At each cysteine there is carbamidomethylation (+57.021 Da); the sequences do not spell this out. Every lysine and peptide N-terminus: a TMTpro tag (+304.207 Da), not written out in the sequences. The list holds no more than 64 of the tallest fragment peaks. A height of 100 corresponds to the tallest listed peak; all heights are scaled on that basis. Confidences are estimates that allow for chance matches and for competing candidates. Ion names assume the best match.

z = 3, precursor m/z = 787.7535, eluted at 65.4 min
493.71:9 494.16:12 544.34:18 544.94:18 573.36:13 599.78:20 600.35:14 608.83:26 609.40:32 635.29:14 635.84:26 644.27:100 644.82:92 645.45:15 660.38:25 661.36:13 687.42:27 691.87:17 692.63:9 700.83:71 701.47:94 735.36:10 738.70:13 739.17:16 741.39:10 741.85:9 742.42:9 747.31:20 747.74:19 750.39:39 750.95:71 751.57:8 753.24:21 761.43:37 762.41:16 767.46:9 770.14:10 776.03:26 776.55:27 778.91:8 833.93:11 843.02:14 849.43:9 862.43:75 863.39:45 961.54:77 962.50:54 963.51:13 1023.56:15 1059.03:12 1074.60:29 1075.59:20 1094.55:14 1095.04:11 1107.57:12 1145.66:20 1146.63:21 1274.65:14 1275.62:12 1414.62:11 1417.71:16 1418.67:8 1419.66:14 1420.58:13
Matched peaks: 544.34: b7^2+; 573.36: y5; 608.83: b8^2+; 644.27: b9^2+; 660.38: y6; 661.36: y6 isotope; 687.42: b3-18; 691.87: b10-18^2+; 700.83: b10^2+; 741.39: b11-18^2+; 750.39: b11^2+; 761.43: y7; 762.41: y7 isotope; 849.43: b5; 862.43: y8; 863.39: y8 isotope; 961.54: y9; 962.50: y9 isotope; 1074.60: y10; 1075.59: y10 isotope; 1094.55: b18^2+; 1145.66: y11; 1274.65: y12; 1275.62: y12 isotope
Shortlist:
1. LWTSGHTEAIVTTSQQAAR (99%)
PTMs: only the fixed ones | Elemental formula: C96[13C]7H166N28[15N]2O33 | Theoretical neutral mass: 2360.2409 Da | Bonds covered: 10 of 18 | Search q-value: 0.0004 | From protein: Gamma-glutamyl phosphate reductase (proA, A0A291Q8B3) | Protein positions: 349-367 | Protein's organism: Streptomyces formicae | Measured neutral mass: 2360.239 Da | Order taken from the database: L1-G5, H6-T7, Q15-A18

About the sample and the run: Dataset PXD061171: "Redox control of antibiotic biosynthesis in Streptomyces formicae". Species of origin: Streptomyces formicae. Experimental condition: material: whole-cell biomass; medium: SFM agar; time: 5 days growth. Protein digestion was performed with trypsin. Instrument: Orbitrap Eclipse; fragmentation: CID. Fragment m/z values are accurate only to about 0.5.